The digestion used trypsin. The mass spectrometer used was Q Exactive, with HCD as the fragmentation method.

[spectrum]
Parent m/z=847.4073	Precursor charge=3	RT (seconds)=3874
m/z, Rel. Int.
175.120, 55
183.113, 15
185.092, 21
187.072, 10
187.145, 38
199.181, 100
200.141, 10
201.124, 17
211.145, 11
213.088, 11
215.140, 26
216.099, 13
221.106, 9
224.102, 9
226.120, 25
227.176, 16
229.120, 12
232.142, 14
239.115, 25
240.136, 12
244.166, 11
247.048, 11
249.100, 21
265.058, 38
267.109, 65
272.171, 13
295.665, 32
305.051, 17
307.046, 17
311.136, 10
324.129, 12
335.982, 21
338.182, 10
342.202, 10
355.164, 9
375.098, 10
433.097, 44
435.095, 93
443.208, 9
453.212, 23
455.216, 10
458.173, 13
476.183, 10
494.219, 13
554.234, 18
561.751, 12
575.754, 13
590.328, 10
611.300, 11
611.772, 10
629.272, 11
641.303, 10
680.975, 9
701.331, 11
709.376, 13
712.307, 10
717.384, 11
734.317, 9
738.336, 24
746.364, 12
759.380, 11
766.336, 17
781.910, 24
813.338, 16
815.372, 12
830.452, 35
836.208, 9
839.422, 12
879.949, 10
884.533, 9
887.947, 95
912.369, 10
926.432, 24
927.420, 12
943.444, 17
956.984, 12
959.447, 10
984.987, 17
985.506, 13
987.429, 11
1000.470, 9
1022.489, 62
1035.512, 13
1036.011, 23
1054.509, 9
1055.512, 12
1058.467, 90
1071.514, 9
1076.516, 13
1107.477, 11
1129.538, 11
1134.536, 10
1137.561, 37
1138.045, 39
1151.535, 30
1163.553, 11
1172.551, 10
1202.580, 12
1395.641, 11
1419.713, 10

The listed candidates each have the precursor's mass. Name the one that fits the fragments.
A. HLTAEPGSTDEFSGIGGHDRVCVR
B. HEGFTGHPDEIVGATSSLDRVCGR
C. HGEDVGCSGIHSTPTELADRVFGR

B

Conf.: 99%
Peak labels: 887.947 y17(2+); 267.109 b2; 175.120 y1; 1137.561 y22(2+); 295.665 y5(2+); 239.115 a2; 781.910 y15(2+); 738.336 a7; 1036.011 y20(2+) 13C; 249.100 b2-H2O; 554.234 b10(2+); 766.336 b7; 984.987 y19(2+); 232.142 y2; 1035.512 y20(2+); 1076.516 y10-NH3; 324.129 b3; 839.422 y16(2+); 717.384 y14(2+); 629.272 b6; 455.216 PDEI internal; 590.328 y5; 342.202 EIV internal; 443.208 FTGH internal